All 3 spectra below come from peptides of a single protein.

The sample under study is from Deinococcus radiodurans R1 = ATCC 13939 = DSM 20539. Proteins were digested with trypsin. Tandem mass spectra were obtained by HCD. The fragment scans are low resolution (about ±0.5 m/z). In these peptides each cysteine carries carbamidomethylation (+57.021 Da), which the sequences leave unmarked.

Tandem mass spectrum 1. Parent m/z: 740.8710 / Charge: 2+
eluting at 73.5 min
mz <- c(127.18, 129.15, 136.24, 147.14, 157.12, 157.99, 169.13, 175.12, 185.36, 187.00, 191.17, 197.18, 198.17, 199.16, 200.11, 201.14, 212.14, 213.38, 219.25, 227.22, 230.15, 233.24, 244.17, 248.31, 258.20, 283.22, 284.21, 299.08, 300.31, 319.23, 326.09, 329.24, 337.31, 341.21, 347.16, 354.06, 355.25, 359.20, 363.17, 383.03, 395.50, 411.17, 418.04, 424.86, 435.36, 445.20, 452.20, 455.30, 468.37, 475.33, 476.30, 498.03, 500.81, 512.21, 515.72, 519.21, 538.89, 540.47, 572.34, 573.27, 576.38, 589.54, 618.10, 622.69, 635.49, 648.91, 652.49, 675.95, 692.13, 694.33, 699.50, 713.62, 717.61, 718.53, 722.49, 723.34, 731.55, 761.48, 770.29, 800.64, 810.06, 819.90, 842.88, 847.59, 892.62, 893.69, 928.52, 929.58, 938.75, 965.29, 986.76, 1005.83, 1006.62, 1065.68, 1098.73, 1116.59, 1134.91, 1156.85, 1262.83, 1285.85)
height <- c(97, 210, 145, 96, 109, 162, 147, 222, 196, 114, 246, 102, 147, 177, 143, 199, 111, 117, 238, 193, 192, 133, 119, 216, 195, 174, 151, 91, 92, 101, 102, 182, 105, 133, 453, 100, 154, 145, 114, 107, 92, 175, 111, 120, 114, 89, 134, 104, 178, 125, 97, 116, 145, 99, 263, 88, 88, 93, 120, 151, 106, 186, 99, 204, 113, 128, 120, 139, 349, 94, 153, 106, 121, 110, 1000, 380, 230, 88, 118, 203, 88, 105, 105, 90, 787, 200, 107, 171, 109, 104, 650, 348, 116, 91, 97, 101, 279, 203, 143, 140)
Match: M(+15.99)AQELGIPTFETK (confidence 0.99)
Fragment matches: 147.14 = y1, 248.31 = y2, 722.49 = y6, 892.62 = y8, 1005.83 = y9, 1134.91 = y10, 1262.83 = y11, 219.25 = b2, 347.16 = b3, 589.54 = b5, 129.15 = y1-H2O, 201.14 = b2-H2O, 329.24 = b3-H2O, 572.34 = b5-NH3, 191.17 = a2, 319.23 = a3, 723.34 = y6 isotope, 893.69 = y8 isotope

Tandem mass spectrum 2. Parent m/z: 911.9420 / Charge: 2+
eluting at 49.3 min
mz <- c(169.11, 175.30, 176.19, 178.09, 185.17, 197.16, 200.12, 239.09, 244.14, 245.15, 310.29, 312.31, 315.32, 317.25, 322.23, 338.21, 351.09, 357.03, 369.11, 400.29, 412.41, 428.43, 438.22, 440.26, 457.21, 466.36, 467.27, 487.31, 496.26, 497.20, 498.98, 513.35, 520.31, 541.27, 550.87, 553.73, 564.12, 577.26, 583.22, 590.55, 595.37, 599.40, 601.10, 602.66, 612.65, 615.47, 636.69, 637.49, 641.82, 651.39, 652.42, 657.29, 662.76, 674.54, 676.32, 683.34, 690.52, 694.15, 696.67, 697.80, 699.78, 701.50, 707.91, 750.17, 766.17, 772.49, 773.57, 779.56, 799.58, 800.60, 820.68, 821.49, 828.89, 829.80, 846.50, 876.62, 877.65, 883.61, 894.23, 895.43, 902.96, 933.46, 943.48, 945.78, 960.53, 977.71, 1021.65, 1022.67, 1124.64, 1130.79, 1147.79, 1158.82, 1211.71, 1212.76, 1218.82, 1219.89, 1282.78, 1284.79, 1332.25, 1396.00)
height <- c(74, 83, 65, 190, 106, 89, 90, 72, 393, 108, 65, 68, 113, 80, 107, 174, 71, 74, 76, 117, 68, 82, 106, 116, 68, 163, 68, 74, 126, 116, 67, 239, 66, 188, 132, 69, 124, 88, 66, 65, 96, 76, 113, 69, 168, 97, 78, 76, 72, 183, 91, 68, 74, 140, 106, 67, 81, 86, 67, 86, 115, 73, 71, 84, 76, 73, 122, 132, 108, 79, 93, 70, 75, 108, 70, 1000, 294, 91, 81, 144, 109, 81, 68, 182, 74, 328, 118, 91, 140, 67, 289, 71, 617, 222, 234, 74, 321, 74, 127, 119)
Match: LAENLASM(+15.99)TPQGQQYR (confidence 0.99)
Fragment matches: 175.30 = y1, 338.21 = y2, 466.36 = y3, 651.39 = y5, 779.56 = y6, 876.62 = y7, 977.71 = y8, 1124.64 = y9, 1211.71 = y10, 1282.78 = y11, 185.17 = b2, 428.43 = b4, 960.53 = y8-NH3, 595.37 = b6-NH3, 400.29 = a4, 513.35 = a5, 902.96 = precursor-H2O++, 467.27 = y3 isotope, 652.42 = y5 isotope, 877.65 = y7 isotope, 1212.76 = y10 isotope

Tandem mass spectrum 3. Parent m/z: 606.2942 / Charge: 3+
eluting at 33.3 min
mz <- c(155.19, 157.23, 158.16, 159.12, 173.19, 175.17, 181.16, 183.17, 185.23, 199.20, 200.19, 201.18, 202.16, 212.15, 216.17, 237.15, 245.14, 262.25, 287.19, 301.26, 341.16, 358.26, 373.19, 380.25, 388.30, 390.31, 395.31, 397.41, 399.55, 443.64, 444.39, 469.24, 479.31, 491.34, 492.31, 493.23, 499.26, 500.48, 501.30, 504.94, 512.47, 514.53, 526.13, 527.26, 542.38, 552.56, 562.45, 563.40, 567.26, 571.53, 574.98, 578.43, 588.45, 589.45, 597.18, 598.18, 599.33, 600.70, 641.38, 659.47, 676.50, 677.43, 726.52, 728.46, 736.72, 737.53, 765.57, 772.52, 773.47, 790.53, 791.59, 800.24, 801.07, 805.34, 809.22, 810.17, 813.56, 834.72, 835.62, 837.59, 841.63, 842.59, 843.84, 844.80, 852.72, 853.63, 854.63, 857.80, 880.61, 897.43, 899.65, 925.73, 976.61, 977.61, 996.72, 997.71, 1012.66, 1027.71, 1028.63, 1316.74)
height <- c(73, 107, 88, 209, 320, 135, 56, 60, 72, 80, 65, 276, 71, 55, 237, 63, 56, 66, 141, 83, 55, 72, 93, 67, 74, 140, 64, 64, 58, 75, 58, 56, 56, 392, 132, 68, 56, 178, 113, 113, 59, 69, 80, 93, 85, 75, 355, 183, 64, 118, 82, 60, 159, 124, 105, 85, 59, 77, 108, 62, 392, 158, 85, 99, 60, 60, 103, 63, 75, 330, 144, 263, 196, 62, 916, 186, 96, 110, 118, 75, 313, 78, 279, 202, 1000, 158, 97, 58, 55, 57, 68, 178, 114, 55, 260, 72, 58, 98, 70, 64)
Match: LSSGRPNEWNNATQSR (confidence 0.99)
Fragment matches: 175.17 = y1, 262.25 = y2, 390.31 = y3, 491.34 = y4, 562.45 = y5, 676.50 = y6, 790.53 = y7, 976.61 = y8, 1316.74 = y11, 765.57 = y13++, 809.22 = y14++, 852.72 = y15++, 201.18 = b2, 841.63 = b8, 1027.71 = b9, 514.53 = b9++, 571.53 = b10++, 157.23 = y1-H2O, 772.52 = y7-H2O, 773.47 = y7-NH3, 800.24 = y14-H2O++, 183.17 = b2-H2O, 173.19 = a2, 159.12 = imm W, 492.31 = y4 isotope, 677.43 = y6 isotope, 791.59 = y7 isotope, 842.59 = b8 isotope, 977.61 = y8 isotope, 1028.63 = b9 isotope

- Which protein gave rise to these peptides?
  peptidoglycan glycosyltransferase (DR_0479, Q9RX36).

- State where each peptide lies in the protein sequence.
  LAENLASMTPQGQQYR (328-343), LSSGRPNEWNNATQSR (417-432), MAQELGIPTFETK (498-510).

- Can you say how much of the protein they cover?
  45 out of 873 residues (5%).